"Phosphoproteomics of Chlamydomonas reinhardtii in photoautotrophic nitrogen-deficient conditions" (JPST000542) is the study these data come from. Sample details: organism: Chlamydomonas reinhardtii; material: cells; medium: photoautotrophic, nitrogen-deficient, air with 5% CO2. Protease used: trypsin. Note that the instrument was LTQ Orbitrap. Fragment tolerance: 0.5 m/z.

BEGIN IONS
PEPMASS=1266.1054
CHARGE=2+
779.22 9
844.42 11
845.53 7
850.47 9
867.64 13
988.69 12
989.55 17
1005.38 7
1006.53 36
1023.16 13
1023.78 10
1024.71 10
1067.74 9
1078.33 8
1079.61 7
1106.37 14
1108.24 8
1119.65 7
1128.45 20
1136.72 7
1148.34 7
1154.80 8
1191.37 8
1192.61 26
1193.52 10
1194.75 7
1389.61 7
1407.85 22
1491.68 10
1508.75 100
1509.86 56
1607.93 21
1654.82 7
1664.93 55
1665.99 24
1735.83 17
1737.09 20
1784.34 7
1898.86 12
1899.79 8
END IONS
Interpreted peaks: y8 (844.42); y10 (1078.33); y11 (1192.61); y13 (1407.85); y14 (1508.75); y15 (1607.93); y16 (1664.93); y17 (1735.83); y21 2+ (1128.45); b7 (867.64); y13-H2O (1389.61); y14-NH3 (1491.68); b6-NH3 (779.22); b7-NH3 (850.47); b9-H2O (1005.38); b9-NH3 (1006.53); b10-H2O (1106.37); y18 or b17-NH3 (1898.86); y8 isotope (845.53); y11 isotope (1193.52); y14 isotope (1509.86); y16 isotope (1665.99)
Plausible peptides:
  FENQNYAGVTTNNYALDEVVAAK	confident
Molecular formula: C111H167N29O39
Calculated mass: 2530.1976 Da
Precursor mass error: -0.5 ppm
Intensity explained: 74%
Cleavages seen: 9 of 22
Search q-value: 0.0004
Residues whose order the peaks leave open: F1-E2, N3-Y6, T11-N12, Y14-A15, L16-K23